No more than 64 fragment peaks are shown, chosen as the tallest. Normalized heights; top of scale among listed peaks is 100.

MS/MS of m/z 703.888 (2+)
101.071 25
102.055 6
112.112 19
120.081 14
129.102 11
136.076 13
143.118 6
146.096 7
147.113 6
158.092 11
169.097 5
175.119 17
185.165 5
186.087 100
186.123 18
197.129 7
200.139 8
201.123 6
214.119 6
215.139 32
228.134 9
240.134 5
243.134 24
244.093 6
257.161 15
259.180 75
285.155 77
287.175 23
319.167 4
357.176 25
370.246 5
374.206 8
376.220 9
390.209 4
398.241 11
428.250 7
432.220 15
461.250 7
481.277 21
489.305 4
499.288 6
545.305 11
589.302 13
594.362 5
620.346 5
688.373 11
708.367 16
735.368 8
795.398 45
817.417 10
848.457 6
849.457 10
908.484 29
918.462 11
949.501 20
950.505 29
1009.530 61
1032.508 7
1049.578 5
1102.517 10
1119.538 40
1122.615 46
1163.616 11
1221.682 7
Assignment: [Carbamidomethyl]-AGVITLSYLGAER
Confidence: likely, 70%
Not ruled out: none in contention
Neutral mass: 1405.761 Da
Peaks accounted for:
175.119  y1
432.220  y4
545.305  y5
708.367  y6
795.398  y7
908.484  y8
1009.530  y9
1122.615  y10
1221.682  y11
186.087  b2
285.155  b3
398.241  b4
499.288  b5
481.277  b5-H2O
594.362  b6-H2O
101.071  a1
158.092  a2
257.161  a3
370.246  a4
197.129  internal IT-H2O
201.123  internal LS
215.139  internal IT
102.055  imm E
136.076  imm Y

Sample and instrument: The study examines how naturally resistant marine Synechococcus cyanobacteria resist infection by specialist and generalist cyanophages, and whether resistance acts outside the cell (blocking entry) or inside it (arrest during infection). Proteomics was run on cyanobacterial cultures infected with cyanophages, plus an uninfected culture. Digestion protease: trypsin. Instrument and fragmentation method: Q Exactive, HCD.